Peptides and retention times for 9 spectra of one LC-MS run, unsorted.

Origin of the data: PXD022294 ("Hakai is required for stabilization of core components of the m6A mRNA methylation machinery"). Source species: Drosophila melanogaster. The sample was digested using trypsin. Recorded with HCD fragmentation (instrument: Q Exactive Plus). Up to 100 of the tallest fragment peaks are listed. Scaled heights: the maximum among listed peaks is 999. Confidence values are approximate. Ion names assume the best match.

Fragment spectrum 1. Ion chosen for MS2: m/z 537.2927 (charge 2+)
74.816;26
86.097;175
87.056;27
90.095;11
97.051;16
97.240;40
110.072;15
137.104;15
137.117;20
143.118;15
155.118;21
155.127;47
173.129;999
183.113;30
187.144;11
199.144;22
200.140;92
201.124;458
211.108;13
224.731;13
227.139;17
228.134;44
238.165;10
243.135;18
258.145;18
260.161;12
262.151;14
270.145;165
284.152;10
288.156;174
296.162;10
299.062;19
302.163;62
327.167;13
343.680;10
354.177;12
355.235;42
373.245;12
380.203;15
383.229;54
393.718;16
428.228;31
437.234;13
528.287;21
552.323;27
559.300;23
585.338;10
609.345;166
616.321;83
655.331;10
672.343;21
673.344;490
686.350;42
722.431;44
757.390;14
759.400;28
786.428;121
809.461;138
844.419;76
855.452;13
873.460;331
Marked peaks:
155.127	y1 +K(+8)
302.163	y2 +M(ox)
559.300	y5 +GSI
616.321	y6 +G
673.344	y7 +G
786.428	y8 +L
393.718	y8 2+
873.460	y9 +S
437.234	y9 2+
201.124	b2 +SL
288.156	b3 +S
137.117	y1-H2O
238.165	y2-CH4SO
284.152	y2-H2O
552.323	y6-CH4SO
609.345	y7-CH4SO
655.331	y7-H2O
722.431	y8-CH4SO
809.461	y9-CH4SO
855.452	y9-H2O
428.228	y9-H2O 2+
183.113	b2-H2O
270.145	b3-H2O
383.229	b4-H2O
173.129	a2
260.161	a3
528.287	precursor-H2O 2+
228.134	LGG internal
258.145	SLG internal
86.097	L/I immonium
Assignment: SLSLGGGSIM(ox)K(+8) (99%)
Recorded at 55.0 min

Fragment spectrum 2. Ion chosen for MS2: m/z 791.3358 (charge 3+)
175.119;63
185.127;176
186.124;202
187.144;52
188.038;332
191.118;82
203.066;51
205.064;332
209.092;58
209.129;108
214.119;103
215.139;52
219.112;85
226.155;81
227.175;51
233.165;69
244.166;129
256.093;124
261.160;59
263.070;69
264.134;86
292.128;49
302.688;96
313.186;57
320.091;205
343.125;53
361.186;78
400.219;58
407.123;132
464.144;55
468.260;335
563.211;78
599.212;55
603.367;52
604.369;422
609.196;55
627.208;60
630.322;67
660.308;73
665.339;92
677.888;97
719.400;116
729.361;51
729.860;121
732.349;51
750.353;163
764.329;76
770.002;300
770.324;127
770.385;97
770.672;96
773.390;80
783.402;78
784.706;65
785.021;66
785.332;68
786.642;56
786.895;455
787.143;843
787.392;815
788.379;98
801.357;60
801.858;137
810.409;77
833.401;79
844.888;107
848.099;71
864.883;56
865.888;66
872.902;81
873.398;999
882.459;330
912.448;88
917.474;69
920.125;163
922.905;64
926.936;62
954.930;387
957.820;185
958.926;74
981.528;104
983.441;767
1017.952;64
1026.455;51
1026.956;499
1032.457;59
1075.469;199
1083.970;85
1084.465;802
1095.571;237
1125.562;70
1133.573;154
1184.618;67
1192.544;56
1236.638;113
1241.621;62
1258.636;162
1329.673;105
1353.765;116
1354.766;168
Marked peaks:
185.127	y1 +R(+10)
468.260	y3 +PW
604.369	y4 +K(+8)
302.688	y4 2+
719.400	y5 +D
882.459	y6 +Y
981.528	y7 +V
1095.571	y8 +N
1258.636	y9 +Y
1329.673	y10 +A
665.339	y10 2+
729.860	y11 2+ +E
844.888	y13 2+ +DD
873.398	y14 2+ +G
954.930	y15 2+ +Y
983.441	y16 2+ +G
1026.956	y17 2+ +S
1084.465	y18 2+ +D
205.064	b2 +GM(ox)
320.091	b3 +D
407.123	b4 +S
464.144	b5 +G
627.208	b6 +Y
864.883	y14-NH3 2+
1017.952	y17-H2O 2+
1075.469	y18-H2O 2+
256.093	b3-CH4SO
343.125	b4-CH4SO
563.211	b6-CH4SO
609.196	b6-H2O
599.212	a6
770.002	precursor-CH4SO 3+
785.332	precursor-H2O 3+
186.124	NV-CO internal
203.066	DS internal
214.119	NV internal
263.070	M(ox)D internal
Assignment: GM(ox)DSGYGDDEAYNVYDK(+8)PWR(+10) (99%)
Recorded at 84.8 min

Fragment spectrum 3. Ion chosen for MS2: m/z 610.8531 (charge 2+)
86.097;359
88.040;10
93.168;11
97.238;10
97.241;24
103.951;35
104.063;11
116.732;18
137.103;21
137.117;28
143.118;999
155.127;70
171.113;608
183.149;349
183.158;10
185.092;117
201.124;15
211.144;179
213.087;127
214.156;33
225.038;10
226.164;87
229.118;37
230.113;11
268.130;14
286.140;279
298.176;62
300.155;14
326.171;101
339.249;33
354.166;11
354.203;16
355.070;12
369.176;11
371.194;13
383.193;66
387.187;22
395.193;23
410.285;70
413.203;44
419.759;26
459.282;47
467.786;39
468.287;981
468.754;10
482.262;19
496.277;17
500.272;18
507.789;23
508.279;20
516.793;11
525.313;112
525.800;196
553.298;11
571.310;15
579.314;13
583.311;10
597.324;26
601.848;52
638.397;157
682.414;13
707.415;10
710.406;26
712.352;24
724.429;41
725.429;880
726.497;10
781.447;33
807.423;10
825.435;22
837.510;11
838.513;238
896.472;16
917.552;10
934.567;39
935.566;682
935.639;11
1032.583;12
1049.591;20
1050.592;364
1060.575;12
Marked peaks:
155.127	y1 +K(+8)
226.164	y2 +A
339.249	y3 +L
410.285	y4 +A
525.313	y5 +D
638.397	y6 +L
725.429	y7 +S
838.513	y8 +I
419.759	y8 2+
935.566	y9 +P
468.287	y9 2+
1050.592	y10 +D
525.800	y10 2+
171.113	b2 +GI
286.140	b3 +D
383.193	b4 +P
496.277	b5 +I
583.311	b6 +S
137.117	y1-H2O
707.415	y7-H2O
917.552	y9-H2O
459.282	y9-H2O 2+
1032.583	y10-H2O
516.793	y10-H2O 2+
268.130	b3-H2O
143.118	a2
601.848	precursor-H2O 2+
183.149	PI-CO internal
185.092	DP-CO internal
201.124	IS internal
211.144	PI internal
213.087	DP internal
229.118	ID internal
298.176	PIS internal
300.155	LDA internal
326.171	IDP internal
371.194	DALA internal
387.187	SLDA internal
413.203	DPIS internal
597.324	PISLDA internal
86.097	L/I immonium
88.040	D immonium
Assignment: GIDPISLDALAK(+8) (99%)
Recorded at 114.9 min

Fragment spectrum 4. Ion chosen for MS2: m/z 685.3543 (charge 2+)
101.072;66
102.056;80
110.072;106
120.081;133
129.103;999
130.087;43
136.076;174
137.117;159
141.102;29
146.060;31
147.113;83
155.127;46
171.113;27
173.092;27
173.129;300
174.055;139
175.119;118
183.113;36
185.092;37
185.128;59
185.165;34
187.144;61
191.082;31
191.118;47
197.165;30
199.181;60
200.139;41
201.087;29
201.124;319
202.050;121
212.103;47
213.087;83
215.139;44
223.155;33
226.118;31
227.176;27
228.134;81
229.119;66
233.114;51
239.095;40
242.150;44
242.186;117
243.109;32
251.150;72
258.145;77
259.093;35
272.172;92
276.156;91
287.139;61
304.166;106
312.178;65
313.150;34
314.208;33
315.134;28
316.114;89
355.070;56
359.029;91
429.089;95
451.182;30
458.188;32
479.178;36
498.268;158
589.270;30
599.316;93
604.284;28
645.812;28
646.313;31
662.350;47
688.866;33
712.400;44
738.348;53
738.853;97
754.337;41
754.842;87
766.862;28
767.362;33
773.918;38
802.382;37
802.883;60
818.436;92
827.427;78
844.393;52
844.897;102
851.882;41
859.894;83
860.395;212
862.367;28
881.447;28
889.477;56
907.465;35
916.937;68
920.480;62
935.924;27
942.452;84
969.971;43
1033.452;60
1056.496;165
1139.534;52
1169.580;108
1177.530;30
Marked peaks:
175.119	y1 +R
272.172	y2 +P
498.268	y4 +PQ(deam)
599.316	y5 +T
712.400	y6 +L
827.427	y7 +D
942.452	y8 +D
1056.496	y9 +N
1169.580	y10 +I
201.124	b2 +TV
314.208	b3 +I
183.113	b2-H2O
173.129	a2
458.188	INDD internal
Assignment: TVINDDLTPQ(deam)PR (98%)
Recorded at 67.4 min

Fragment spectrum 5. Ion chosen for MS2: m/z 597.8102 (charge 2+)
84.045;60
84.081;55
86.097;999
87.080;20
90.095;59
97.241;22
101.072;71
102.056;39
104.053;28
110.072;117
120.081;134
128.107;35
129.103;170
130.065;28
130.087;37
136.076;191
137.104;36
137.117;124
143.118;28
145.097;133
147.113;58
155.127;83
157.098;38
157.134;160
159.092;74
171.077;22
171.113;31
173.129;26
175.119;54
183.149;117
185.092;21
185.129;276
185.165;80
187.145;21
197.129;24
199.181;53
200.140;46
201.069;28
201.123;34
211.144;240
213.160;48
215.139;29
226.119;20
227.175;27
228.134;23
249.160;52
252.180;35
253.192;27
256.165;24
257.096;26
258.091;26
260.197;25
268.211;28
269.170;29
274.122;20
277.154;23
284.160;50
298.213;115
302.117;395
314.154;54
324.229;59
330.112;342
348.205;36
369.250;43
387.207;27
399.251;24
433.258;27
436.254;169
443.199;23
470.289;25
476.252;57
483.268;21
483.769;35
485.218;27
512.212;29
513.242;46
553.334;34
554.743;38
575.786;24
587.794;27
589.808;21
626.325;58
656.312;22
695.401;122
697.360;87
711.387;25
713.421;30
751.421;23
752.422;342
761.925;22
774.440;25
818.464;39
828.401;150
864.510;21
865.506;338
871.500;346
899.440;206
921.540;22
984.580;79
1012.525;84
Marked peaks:
155.127	y1 +K(+8)
268.211	y2 +L
399.251	y3 +M
470.289	y4 +A
695.401	y6 +PQ
348.205	y6 2+
752.422	y7 +G
865.506	y8 +L
433.258	y8 2+
330.112	b2 +TC(nem)
443.199	b3 +L
137.117	y1-H2O
302.117	a2
84.045	Q-NH3 immonium
86.097	L/I immonium
101.072	Q immonium
104.053	M immonium
Assignment: TC(nem)LGPQAMLK(+8) (99%)
Recorded at 91.4 min

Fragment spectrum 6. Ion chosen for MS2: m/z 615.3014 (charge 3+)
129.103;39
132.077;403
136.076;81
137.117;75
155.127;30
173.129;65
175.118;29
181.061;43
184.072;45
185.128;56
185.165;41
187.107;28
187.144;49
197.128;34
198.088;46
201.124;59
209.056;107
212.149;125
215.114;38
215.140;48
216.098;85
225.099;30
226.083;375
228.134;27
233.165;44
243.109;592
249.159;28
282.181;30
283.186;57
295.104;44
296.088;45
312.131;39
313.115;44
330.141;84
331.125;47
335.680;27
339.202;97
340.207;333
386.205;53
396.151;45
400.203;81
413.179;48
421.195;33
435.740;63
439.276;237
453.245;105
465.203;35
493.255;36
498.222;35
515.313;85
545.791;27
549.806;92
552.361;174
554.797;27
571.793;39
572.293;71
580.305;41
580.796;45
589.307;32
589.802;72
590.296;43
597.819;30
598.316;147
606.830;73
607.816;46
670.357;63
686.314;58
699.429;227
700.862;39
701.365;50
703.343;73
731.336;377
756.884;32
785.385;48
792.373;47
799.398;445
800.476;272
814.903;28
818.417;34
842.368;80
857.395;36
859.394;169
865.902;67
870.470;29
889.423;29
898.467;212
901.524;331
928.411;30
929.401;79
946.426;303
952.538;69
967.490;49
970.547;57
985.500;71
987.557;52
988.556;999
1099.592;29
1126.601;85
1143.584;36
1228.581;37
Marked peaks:
185.128	y1 +R(+10)
282.181	y2 +P
339.202	y3 +G
453.245	y4 +N
731.336	y6 +DY
859.394	y7 +Q
946.426	y8 +S
792.373	y13 2+
865.902	y14 2+ +F
670.357	b5
335.680	b5 2+
799.398	b6 +E
400.203	b6 2+
898.467	b7 +V
985.500	b8 +S
493.255	b8 2+
1228.581	b10 +QD
842.368	y7-NH3
421.195	y7-H2O 2+
928.411	y8-H2O
929.401	y8-NH3
465.203	y8-NH3 2+
857.395	y14-NH3 2+
967.490	b8-H2O
233.165	a2
870.470	a7
313.115	SQD-H2O internal
331.125	SQD internal
136.076	Y immonium
Assignment: IFR(+10)QDEVSQDYNGPR(+10) (99%)
Recorded at 56.4 min

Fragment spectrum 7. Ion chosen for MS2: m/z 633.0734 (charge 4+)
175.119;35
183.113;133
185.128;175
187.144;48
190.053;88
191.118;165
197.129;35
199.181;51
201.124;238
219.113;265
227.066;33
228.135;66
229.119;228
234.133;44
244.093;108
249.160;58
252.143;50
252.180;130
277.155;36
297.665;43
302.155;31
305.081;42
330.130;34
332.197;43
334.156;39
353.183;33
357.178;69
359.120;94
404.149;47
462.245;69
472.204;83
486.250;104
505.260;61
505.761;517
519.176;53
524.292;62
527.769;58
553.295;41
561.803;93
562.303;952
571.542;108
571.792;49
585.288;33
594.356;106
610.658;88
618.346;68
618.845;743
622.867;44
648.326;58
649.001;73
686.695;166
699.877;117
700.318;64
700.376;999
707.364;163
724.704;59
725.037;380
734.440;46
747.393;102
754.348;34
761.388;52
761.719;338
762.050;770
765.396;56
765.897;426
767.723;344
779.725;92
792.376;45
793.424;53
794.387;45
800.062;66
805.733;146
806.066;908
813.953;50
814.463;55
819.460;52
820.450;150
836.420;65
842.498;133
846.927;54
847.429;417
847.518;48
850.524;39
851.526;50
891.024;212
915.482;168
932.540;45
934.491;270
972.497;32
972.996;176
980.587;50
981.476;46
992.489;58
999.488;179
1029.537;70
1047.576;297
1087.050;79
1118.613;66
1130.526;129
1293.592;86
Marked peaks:
185.128	y1 +R(+10)
297.665	y4 2+ +R(+10)NE
462.245	y7 2+ +LSE
505.761	y8 2+ +S
562.303	y9 2+ +I
618.845	y10 2+ +L
700.376	y11 2+ +Y
765.897	y12 2+ +M
847.429	y13 2+ +Y
915.482	y14 2+ +K(+8)
610.658	y14 3+
972.996	y15 2+ +D
649.001	y15 3+
1029.537	y16 2+ +L
686.695	y16 3+
1087.050	y17 2+ +D
725.037	y17 3+
767.723	y18 3+ +Q
806.066	y19 3+ +D
229.119	b2 +LD
357.178	b3 +Q
472.204	b4 +D
585.288	b5 +L
700.318	b6 +D
836.420	b7 +K(+8)
999.488	b8 +Y
1130.526	b9 +M
1293.592	b10 +Y
353.183	y5-H2O 2+
553.295	y9-H2O 2+
981.476	b8-H2O
201.124	a2
244.093	DQ internal
249.160	YL-CO internal
252.143	DK(+8) internal
277.155	YL internal
359.120	DQD internal
Assignment: LDQDLDK(+8)YMYLISLSER(+10)NER(+10) (99%)
Recorded at 130.2 min

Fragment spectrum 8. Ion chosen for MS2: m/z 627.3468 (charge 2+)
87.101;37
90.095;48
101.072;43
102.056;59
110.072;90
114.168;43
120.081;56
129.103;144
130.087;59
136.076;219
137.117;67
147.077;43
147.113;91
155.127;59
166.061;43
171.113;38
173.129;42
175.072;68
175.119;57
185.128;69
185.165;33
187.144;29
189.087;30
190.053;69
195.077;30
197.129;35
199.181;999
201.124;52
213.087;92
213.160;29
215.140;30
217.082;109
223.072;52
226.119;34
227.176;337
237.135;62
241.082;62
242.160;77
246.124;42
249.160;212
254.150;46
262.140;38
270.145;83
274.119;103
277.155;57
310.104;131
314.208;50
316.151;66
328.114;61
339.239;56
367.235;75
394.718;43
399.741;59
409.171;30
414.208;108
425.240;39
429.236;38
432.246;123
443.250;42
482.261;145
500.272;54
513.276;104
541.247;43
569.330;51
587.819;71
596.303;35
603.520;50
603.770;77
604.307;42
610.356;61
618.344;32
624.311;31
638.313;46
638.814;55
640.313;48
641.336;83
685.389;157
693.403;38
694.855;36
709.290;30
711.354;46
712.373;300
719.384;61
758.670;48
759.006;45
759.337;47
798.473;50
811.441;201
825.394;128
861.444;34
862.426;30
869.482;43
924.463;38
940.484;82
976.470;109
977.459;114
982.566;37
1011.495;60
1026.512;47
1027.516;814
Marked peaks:
155.127	y1 +K(+8)
242.160	y2 +S
414.208	y4 +GD
513.276	y5 +V
641.336	y6 +Q
712.373	y7 +A
811.441	y8 +V
940.484	y9 +E
1027.516	y10 +S
227.176	b2 +LI
314.208	b3 +S
443.250	b4 +E
137.117	y1-H2O
624.311	y6-NH3
425.240	b4-H2O
199.181	a2
618.344	precursor-H2O 2+
316.151	SEV internal
429.236	ISEV internal
101.072	Q immonium
102.056	E immonium
Assignment: LISEVAQVGDSK(+8) (99%)
Recorded at 58.4 min

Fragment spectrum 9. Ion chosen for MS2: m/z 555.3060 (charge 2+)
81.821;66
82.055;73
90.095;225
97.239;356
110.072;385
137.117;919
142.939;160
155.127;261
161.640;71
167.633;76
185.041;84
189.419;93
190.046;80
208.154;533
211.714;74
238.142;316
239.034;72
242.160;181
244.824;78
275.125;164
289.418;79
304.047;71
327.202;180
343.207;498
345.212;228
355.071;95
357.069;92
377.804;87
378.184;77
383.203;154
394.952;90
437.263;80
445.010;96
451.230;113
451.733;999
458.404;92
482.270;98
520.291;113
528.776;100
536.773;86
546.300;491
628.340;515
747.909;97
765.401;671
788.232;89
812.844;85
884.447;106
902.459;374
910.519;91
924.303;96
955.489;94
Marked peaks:
155.127	y1 +K(+8)
242.160	y2 +S
343.207	y3 +T
628.340	y6 +GID
765.401	y7 +H
383.203	y7 2+
902.459	y8 +H
451.733	y8 2+
208.154	b2 +AK(+8)
345.212	b3 +H
482.270	b4 +H
955.489	b9
137.117	y1-H2O
884.447	y8-H2O
327.202	b3-H2O
546.300	precursor-H2O 2+
275.125	HH internal
110.072	H immonium
Assignment: AK(+8)HHGIDTSK(+8) (99%)
Recorded at 2.5 min